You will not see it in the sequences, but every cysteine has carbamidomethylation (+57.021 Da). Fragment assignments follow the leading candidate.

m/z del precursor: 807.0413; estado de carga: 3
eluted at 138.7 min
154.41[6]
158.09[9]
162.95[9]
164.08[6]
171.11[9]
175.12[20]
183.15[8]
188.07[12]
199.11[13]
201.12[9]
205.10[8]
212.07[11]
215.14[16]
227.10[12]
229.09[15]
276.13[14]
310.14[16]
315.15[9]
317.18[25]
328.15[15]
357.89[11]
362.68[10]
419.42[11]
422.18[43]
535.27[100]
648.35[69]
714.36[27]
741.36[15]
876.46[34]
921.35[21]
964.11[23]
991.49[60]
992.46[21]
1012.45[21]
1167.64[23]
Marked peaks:
175.12  y1
422.18  y3
535.27  y4
648.35  y5
876.46  y7
991.49  y8
229.09  b2
158.09  y1-17
212.07  b2-17
199.11  int EP-28
201.12  int LS
215.14  int TL
227.10  int EP
Candidate peptides: {"NNWELSDEPETLDDILISCR": 0.90}
Mods: only the fixed ones; Matched intensity: 56%; Cleavages seen: 7 of 19; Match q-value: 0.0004; Observed mass: 2418.102 Da

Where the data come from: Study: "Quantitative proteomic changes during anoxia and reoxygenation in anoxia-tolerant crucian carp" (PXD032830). The sample: organism: Carassius carassius. The digestion used trypsin. Source instrument: Q Exactive.